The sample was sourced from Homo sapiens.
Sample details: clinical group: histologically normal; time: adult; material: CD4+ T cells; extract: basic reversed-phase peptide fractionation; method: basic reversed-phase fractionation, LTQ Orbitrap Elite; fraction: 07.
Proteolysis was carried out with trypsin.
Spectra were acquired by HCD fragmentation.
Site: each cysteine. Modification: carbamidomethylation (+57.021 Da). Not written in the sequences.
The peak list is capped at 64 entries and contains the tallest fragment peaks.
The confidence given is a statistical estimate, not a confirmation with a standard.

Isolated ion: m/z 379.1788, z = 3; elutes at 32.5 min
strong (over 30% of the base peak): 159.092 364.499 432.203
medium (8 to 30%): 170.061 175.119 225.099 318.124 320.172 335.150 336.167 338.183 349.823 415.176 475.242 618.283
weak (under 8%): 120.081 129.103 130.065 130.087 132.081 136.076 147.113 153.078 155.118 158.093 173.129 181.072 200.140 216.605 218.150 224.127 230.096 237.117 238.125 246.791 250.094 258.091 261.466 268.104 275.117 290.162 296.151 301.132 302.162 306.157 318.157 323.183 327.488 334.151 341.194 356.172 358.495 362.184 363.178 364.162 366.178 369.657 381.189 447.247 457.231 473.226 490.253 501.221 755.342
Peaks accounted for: y1 +R = 175.119; y2 +C = 335.150; y3 +P = 432.203; y3^2+ = 216.605; y4 +W = 618.283; y5 +H = 755.342; b1 +[+43.0058]-H = 181.072; b2 +S = 268.104; b3 +I = 381.189; y1-17 = 158.093; y2-17 = 318.124; y3-17 = 415.176; y4-17^2+ = 301.132; y5-17^2+ = 369.657; b2-18 = 250.094; b3-18 = 363.178; a1 = 153.078; int. PC-28 = 230.096; int. PC = 258.091; int. SIH-18 = 320.172; int. SIH = 338.183; imm W = 159.092
Hits:
* [+43.0058]-HSIHWPCR: 99%
Modified residues: carbamylation on the N-terminus | Calculated monoisotopic mass: 1134.5141 Da | Mass error: +0.4 ppm | Explained intensity: 60% | Protein: X-ray repair cross-complementing protein 5 (XRCC5, P13010) | Position in protein: 243-250 | Species: Homo sapiens